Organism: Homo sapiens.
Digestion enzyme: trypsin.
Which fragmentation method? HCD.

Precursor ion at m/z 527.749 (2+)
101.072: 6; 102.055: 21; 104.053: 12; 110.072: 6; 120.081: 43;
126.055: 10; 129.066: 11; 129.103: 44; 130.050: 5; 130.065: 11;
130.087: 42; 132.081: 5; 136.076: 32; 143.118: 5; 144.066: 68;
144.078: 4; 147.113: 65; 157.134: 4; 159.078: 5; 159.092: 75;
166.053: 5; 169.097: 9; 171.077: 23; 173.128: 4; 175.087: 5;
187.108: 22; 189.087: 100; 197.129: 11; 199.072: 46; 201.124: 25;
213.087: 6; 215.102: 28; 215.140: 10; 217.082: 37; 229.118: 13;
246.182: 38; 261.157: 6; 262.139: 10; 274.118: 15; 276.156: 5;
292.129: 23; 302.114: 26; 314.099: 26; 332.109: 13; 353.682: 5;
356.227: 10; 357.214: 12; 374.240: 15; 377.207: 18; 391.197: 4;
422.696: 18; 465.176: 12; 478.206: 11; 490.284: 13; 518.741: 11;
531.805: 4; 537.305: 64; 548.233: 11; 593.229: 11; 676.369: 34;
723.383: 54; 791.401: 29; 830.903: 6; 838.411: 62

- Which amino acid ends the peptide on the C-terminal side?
  Lysine [K].

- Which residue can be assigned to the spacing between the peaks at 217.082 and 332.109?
  The spacing comes out at 115.027. That corresponds to aspartate (D), residue mass 115.027.

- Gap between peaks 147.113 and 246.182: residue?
  Gap 99.069: valine (V), residue mass 99.068.

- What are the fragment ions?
  147.11 [y1 +K], 246.18 [y2 +V], 374.24 [y3 +Q], 537.31 [y4 +Y], 723.38 [y5 +W], 838.41 [y6 +D], 217.08 [b2 +DT], 332.11 [b3 +D], 129.10 [y1-H2O], 130.09 [y1-NH3], 356.23 [y3-H2O], 357.21 [y3-NH3], 353.68 [y5-NH3++], 199.07 [b2-H2O], 314.10 [b3-H2O], 189.09 [a2], 518.74 [prec-H2O++], 274.12 [internal DW-CO], 292.13 [internal YQ], 302.11 [internal DW], 391.20 [internal YQV], 465.18 [internal DWY], 478.21 [internal WYQ], 101.07 [immonium Q], 136.08 [immonium Y], 159.09 [immonium W]

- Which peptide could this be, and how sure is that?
  1. DTDWYQVK (0.99)

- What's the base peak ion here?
  The annotation at m/z 189.087 is a2, which stands for the first 2 residues (DT), charge 1+, minus CO.

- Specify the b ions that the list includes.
  b2 and b3.

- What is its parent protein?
  Headcase protein homolog (HECA, Q9UBI9), residues 188 to 195.